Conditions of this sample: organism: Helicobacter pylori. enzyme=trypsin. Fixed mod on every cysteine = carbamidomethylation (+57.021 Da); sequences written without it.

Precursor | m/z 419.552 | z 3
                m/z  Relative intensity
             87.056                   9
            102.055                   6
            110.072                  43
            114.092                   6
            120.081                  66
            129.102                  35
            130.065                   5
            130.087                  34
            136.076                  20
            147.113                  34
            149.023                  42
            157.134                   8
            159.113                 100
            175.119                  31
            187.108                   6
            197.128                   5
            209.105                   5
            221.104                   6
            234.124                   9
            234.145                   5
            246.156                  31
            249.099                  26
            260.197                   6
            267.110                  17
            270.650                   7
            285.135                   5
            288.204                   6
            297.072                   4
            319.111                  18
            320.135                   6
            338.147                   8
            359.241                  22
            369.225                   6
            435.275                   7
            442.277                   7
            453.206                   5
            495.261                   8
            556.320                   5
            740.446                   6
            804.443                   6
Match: SVEHALNM[Oxidation]LAR
Match probability: 0.98
Modified residues: oxidation on M8; Formula: C52H89N17O17S; Calculated monoisotopic mass: 1255.6343 Da; Backbone bonds with an ion: 5 of 10; Precursor neutral mass: 1255.634 Da; Residues the ladder does not order: S1-V2, E3-H4, A5-M8
Ions assigned:
immonium N: 87.056
immonium E: 102.055
immonium H: 110.072
a2: 159.113
y1: 175.119
b2: 187.108
y2: 246.156
EHA-H2O internal: 320.135
EHA internal: 338.147
y3: 359.241
y4-CH4SO: 442.277
b4: 453.206
y5-CH4SO: 556.320
y7-CH4SO: 740.446
y7: 804.443